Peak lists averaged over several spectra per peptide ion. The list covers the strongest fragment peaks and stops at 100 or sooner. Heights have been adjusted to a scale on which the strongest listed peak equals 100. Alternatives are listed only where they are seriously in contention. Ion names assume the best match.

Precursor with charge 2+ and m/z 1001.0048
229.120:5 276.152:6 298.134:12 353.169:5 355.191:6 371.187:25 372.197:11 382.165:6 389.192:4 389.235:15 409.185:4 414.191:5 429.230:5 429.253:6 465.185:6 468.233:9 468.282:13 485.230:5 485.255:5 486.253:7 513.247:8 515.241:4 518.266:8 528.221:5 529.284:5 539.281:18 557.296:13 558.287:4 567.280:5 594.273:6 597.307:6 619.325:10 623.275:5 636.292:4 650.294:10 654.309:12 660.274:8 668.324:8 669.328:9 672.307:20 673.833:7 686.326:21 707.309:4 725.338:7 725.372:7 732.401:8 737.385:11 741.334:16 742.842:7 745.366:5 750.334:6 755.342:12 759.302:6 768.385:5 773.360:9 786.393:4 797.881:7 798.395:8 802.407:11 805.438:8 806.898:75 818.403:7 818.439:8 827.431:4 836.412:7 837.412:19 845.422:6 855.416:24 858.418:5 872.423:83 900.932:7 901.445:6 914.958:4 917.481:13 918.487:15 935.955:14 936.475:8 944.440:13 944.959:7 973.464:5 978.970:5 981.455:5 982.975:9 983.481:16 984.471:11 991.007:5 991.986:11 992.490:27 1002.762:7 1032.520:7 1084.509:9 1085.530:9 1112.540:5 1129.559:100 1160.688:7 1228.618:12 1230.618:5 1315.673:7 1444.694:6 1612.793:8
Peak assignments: 276.15 [y2 +EK], 389.24 [y3 +L], 518.27 [y4 +E], 619.33 [y5 +T], 732.40 [y6 +L], 917.48 [y8 +GQ], 1032.52 [y9 +D], 1129.56 [y10 +P], 1228.62 [y11 +V], 1315.67 [y12 +S], 1444.69 [y13 +E], 806.90 [y15++ +PA], 900.93 [y17++ +ST], 944.44 [y18++ +S], 389.19 [b4], 486.25 [b5 +P], 557.30 [b6 +A], 686.33 [b7 +E], 773.36 [b8 +S], 872.42 [b9 +V], 1084.51 [b11 +PD], 1612.79 [b16], 372.20 [y3-NH3], 1112.54 [y10-NH3], 797.88 [y15-H2O++], 798.40 [y15-NH3++], 935.96 [y18-NH3++], 371.19 [b4-H2O], 468.23 [b5-H2O], 539.28 [b6-H2O], 668.32 [b7-H2O], 755.34 [b8-H2O], 529.28 [a6], 745.37 [a8], 991.99 [parent-H2O++], 992.49 [parent-NH3++], 298.13 [int(PAE)], 414.19 [int(DGQL)], 901.45 [y17++ M+1], 918.49 [y8 M+1]
Best match: LSSTPAESVPDGQLTELEK
ID confidence: near certain
Also possible: none
Modified residues: none
Molecular formula: C85H141N21O34
Share of listed intensity explained: 59%
Backbone bonds with an ion: 15 of 18

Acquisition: Derived from Zea mays. Acquired with CID fragmentation.